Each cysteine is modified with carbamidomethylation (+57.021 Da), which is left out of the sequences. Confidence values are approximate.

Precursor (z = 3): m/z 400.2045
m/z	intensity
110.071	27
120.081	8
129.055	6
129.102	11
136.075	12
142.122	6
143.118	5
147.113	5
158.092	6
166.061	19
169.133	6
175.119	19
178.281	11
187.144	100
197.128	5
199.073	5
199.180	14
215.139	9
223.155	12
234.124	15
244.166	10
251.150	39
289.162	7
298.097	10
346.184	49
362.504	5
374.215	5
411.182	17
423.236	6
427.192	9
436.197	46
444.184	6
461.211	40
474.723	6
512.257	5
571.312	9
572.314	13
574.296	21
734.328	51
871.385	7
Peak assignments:
  175.119 y1 +R
  289.162 y3 +GG
  346.184 y4 +G
  461.211 y5 +N(deam)
  574.296 y6 +L
  734.328 y7 +C
  871.385 y8 +H
  436.197 y8^2
  215.139 b2 +TI
  158.092 y1-17
  444.184 y5-17
  197.128 b2-18
  187.144 a2
  223.155 IH-28 internal
  251.150 IH internal
  298.097 HC internal
  411.182 IHC internal
  110.071 Imm-H
What it could be:
1) TIIHCLN(deam)GGGR	confident, 99%
Modifications: deamidation on N7
Chemical formula: C49H83N17O16S
Error: -0.6 ppm
Cleavages seen: 8 of 10
Organism: Homo sapiens
Observed mass: 1197.592 Da
Residues whose order the peaks leave open: T1-I2

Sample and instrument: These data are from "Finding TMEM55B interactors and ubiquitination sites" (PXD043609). The sample was prepared from Homo sapiens. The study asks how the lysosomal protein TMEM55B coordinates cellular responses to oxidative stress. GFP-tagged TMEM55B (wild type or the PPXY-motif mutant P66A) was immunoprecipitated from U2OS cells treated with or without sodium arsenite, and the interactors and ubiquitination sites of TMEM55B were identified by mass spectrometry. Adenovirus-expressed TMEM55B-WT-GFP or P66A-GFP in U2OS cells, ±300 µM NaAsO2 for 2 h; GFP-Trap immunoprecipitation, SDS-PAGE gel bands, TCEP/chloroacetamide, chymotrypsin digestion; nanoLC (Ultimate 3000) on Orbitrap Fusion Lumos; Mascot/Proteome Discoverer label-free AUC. Conditions of this sample: strain: U2OS; material: cells; genotype: overexpression of TMEM55B-GFP; extract: GFP immunoprecipitation, gel bands. Data were collected with HCD fragmentation on Orbitrap Fusion Lumos.